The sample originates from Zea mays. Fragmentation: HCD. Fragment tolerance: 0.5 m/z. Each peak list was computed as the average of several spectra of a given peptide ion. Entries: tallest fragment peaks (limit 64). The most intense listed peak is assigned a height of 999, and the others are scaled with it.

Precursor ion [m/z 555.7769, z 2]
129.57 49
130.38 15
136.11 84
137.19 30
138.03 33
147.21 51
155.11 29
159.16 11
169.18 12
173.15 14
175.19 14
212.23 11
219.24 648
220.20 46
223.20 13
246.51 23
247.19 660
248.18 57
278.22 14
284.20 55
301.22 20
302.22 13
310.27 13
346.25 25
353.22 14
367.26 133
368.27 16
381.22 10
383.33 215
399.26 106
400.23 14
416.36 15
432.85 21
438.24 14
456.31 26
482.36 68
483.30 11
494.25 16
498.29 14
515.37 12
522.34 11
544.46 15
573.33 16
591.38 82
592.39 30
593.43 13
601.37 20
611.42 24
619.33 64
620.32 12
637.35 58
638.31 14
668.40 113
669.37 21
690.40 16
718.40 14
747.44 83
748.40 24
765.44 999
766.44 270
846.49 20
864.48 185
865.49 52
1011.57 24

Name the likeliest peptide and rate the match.
VFVPGEDGYK
Est. probability: 99%

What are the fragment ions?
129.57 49 n/a
130.38 15 n/a
136.11 84 immonium Y
137.19 30 n/a
138.03 33 n/a
147.21 51 y1
155.11 29 n/a
159.16 11 n/a
169.18 12 n/a
173.15 14 n/a
175.19 14 n/a
212.23 11 n/a
219.24 648 a2
220.20 46 n/a
223.20 13 n/a
246.51 23 n/a
247.19 660 b2
248.18 57 n/a
278.22 14 n/a
284.20 55 n/a
301.22 20 n/a
302.22 13 n/a
310.27 13 y2
346.25 25 b3
353.22 14 n/a
367.26 133 y3
368.27 16 y3 isotope
381.22 10 n/a
383.33 215 y7++
399.26 106 n/a
400.23 14 n/a
416.36 15 n/a
432.85 21 y8++
438.24 14 n/a
456.31 26 n/a
482.36 68 n/a
483.30 11 n/a
494.25 16 n/a
498.29 14 n/a
515.37 12 n/a
522.34 11 n/a
544.46 15 n/a
573.33 16 n/a
591.38 82 n/a
592.39 30 n/a
593.43 13 n/a
601.37 20 a6
611.42 24 n/a
619.33 64 n/a
620.32 12 n/a
637.35 58 n/a
638.31 14 n/a
668.40 113 y6
669.37 21 y6 isotope
690.40 16 n/a
718.40 14 n/a
747.44 83 y7-H2O
748.40 24 n/a
765.44 999 y7
766.44 270 y7 isotope
846.49 20 y8-H2O
864.48 185 y8
865.49 52 y8 isotope
1011.57 24 y9

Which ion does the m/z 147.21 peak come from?
You are looking at y1 at m/z 147.21, which corresponds to the last residue (K), charge 1+.

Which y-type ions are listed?
y1, y2, y3, y6, y7, y8 and y9.

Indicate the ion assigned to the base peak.
For m/z 765.44, the assignment is y7: the last 7 residues (PGEDGYK), charge 1+.